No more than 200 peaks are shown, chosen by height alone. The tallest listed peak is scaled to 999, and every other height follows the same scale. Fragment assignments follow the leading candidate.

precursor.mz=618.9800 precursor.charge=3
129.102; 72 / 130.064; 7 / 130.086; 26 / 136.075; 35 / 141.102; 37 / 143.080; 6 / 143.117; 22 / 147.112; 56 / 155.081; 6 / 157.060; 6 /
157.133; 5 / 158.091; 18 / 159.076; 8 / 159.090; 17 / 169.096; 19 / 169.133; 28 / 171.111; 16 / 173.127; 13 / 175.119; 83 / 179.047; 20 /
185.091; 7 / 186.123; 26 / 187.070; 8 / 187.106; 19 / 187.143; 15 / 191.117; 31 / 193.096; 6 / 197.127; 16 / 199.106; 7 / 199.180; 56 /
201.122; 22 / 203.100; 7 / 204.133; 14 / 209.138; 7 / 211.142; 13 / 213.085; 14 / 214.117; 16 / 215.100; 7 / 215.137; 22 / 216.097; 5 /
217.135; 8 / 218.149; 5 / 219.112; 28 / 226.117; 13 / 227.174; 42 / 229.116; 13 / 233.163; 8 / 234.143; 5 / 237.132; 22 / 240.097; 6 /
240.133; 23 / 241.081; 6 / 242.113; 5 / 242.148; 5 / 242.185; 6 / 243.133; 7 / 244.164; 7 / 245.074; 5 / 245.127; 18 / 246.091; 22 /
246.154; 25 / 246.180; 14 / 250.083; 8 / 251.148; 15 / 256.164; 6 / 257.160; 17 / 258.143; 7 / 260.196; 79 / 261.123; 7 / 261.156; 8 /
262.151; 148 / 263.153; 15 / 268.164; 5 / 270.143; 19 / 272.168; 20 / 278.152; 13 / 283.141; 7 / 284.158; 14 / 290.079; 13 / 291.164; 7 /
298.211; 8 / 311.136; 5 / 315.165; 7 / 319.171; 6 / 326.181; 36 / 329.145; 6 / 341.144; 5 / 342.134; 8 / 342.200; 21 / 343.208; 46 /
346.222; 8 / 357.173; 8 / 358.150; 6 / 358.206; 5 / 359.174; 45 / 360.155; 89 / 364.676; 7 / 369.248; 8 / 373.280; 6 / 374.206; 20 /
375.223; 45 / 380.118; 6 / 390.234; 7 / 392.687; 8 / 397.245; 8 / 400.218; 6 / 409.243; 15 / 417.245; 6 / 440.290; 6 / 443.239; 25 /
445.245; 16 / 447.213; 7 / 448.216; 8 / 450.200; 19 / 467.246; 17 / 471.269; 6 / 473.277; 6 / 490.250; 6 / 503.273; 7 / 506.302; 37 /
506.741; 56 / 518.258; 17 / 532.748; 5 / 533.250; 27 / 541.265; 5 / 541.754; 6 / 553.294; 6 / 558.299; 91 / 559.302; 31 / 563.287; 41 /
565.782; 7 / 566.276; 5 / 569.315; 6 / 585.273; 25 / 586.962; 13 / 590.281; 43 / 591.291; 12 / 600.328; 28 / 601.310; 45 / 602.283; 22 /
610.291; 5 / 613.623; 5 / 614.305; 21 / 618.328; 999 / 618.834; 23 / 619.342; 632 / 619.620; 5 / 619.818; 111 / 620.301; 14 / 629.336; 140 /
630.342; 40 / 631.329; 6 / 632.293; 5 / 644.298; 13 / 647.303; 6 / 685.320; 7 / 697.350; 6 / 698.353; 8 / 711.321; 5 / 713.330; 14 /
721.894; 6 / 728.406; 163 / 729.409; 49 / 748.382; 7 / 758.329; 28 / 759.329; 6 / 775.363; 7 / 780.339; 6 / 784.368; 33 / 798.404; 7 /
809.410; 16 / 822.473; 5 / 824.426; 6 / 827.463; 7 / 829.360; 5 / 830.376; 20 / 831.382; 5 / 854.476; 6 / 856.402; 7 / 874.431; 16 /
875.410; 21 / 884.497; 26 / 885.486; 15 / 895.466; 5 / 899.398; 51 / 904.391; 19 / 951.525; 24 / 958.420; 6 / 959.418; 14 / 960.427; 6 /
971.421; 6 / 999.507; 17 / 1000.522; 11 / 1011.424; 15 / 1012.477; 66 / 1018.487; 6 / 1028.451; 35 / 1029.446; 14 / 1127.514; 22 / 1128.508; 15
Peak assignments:
y1 +R: 175.12
y2 +A: 246.15
y3 +P: 343.21
y4 +Q: 471.27
y5 +S: 558.30
y6 +A: 629.34
y7 +V: 728.41
y8 +V: 827.46
y9 +G: 884.50
y10 +D: 999.51
b1 +(cam)-K: 186.12
b2 +A: 257.16
b3 +W: 443.24
b5 +GN: 614.31
b6^2 +N: 364.68
b7 +Q: 856.40
b8 +D: 971.42
b9 +G: 1028.45
b10 +V: 1127.51
y1-NH3: 158.09
y3-NH3: 326.18
y5-NH3: 541.27
b2-NH3: 240.13
b6-NH3: 711.32
b9-NH3: 1011.42
internal GVV: 256.16
internal VAS: 258.14
internal WGN: 358.15
imm. W: 159.09
y5 isotope: 559.30
y6 isotope: 630.34
y7 isotope: 729.41
b9 isotope: 1029.45
b10 isotope: 1128.51
First choice: (cam)-KAWGNNQDGVVASQPAR
P(correct): 60%
Other contenders: K(cam)AWGNNQDGVVASQPAR (25%)
The doubt is over which residue is modified.
Source protein: Synaptosomal-associated protein 25 (Snap25, P60879); Protein's organism: Mus musculus

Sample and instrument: The biological source of the sample is Mus musculus. The sample: genotype: wild type. Enzyme: trypsin. Instrument and fragmentation method: Q Exactive Plus, HCD.